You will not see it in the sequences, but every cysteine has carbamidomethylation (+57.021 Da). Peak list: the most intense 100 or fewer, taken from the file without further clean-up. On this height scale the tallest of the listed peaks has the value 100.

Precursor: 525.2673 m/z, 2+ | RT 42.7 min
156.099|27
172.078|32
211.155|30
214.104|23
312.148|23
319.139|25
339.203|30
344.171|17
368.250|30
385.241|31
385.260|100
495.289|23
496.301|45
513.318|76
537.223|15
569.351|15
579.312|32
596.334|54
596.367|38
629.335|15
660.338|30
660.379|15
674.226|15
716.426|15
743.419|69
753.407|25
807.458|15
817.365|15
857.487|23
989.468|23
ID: AGNFM(+15.99)QPLR (90%)
Formula: C45H72N14O13S
Calculated monoisotopic mass: 1048.5124 Da
Precursor mass error: +7.3 ppm
Share of listed intensity explained: 37%
Bonds covered: 3 of 8
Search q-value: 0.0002
Species: Helicobacter pylori
Interpreted peaks: 319.139 is int(GNF), 339.203 is int(QPL), 385.260 is y3, 513.318 is y4, 537.223 is b5, 660.338 is y5, 743.419 is y6-CH4SO

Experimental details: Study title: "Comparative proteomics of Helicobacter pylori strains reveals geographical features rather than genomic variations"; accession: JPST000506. Sample details: organism: Helicobacter pylori. Digest: trypsin.